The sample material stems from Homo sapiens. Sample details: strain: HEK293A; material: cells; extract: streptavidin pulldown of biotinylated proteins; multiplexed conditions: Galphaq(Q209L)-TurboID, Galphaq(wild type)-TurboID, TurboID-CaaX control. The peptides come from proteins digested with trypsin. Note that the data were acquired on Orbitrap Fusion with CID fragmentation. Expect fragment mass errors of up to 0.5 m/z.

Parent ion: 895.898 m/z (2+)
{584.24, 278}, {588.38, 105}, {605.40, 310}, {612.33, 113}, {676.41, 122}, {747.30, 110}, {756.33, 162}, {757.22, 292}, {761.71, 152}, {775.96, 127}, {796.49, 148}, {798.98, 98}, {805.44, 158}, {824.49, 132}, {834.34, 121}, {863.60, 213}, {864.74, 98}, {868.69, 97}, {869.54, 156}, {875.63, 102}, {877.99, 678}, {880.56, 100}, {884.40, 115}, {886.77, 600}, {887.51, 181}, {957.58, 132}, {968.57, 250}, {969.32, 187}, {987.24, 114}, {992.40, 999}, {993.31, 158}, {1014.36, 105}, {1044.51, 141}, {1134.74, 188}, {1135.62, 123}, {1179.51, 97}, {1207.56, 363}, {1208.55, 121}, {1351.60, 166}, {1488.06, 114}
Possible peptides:
1) (tmtpro)-GSYGSGGSSYGSGGGSY	strong
Chemical formula: C69[13C]7H108N18[15N]2O30
Bonds covered: 6 of 16
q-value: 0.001
Neutral mass: 1789.781 Da
Residues whose order the peaks leave open: G1-Y3, G4-S5, G6-S8, G11-S12, G13-Y17
Peaks accounted for: 584.24 y7 | 747.30 y8 | 834.34 y9 | 1179.51 y14 | 612.33 b3 | 756.33 b5 | 957.58 b8 | 1044.51 b9 | 1207.56 b10 | 1351.60 b12 | 886.77 precursor-H2O^2 | 1208.55 b10 13C